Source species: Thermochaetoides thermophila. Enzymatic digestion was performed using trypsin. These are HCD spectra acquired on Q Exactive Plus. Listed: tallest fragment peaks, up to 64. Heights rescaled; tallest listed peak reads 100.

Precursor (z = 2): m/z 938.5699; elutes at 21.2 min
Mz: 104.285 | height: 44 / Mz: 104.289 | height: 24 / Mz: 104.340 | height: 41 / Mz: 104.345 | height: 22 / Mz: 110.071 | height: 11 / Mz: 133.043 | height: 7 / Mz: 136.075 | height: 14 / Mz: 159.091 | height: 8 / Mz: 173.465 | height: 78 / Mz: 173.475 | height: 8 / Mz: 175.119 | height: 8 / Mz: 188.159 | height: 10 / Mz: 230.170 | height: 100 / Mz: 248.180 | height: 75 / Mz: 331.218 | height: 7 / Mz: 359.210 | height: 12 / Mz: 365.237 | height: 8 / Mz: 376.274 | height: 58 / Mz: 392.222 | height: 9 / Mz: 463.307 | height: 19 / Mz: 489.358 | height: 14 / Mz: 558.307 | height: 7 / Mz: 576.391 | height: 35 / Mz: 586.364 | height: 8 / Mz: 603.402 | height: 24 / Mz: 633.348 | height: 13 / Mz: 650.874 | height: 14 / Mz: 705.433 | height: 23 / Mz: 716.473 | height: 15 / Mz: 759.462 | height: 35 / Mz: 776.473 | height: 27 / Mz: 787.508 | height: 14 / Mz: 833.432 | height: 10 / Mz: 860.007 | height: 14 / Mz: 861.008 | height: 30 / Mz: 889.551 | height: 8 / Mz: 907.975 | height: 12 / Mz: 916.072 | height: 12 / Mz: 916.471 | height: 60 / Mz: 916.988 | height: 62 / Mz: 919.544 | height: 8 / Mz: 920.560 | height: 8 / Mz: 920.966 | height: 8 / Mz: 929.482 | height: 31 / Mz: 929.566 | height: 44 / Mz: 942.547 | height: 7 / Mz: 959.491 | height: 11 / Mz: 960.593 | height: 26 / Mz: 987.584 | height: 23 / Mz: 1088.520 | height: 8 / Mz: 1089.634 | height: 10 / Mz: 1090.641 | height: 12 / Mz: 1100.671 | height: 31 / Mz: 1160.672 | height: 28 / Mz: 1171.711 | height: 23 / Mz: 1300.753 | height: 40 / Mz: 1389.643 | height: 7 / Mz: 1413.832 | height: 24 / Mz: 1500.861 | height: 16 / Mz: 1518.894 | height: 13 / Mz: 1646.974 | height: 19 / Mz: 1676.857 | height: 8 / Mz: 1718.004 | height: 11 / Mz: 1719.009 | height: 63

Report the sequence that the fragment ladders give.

Precursor (2+) at m/z 938.5699: neutral mass 1875.125 Da.

The y ladder begins at 19.018 (water plus a proton) and is read from the C-terminus:
y1 376.274: +357.256 = K(+229.16)
y2 463.307: +87.033 = S
y3 576.391: +113.084 = L/I
y4 705.433: +129.042 = E
y5 776.473: +71.040 = A
y6 889.551: +113.078 = L/I
y7 960.593: +71.042 = A
y8 1089.634: +129.041 = E
y9 1160.672: +71.038 = A
Between the last y ion and the whole peptide (MH+): 715.46 = possibly E + K(+229.16), after taking off the terminal +229.16 (order not shown)

b-ion series, N-terminus onward, starting at 1.007 (a proton):
b1 359.210: +358.203 = E with the terminal +229.16
b2 716.473: +357.263 = K(+229.16)
b3 787.508: +71.035 = A
b5 987.584: +200.076 = possibly A + E (order not shown)
b6 1100.671: +113.087 = L/I
b7 1171.711: +71.040 = A
b8 1300.753: +129.042 = E
b9 1413.832: +113.079 = L/I
b10 1500.861: +87.029 = S
The last b ion falls 357.26 short of MH+ minus water, which corresponds to K(+229.16)

The spectrum is assigned to [TMT6plex]-EK[TMT6plex]AEALAELSK[TMT6plex], calculated mass 1875.129 Da. Caveat: nothing in these steps tells L from I.

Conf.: 99%
Fragment ions:
230.170 → intact tag
376.274 → y1+
929.566 → p-H2O++
1300.753 → b8+
576.391 → y3+
759.462 → y10++
1100.671 → b6+
1160.672 → y9+
776.473 → y5+
960.593 → y7+
1413.832 → b9+
705.433 → y4+
1171.711 → b7+
987.584 → b5+
463.307 → y2+
1500.861 → b10+
716.473 → b2+
650.874 → b8++
787.508 → b3+
359.210 → b1+
1090.641 → y8+ isotope
1089.634 → y8+
889.551 → y6+
586.364 → b7++
331.218 → a1+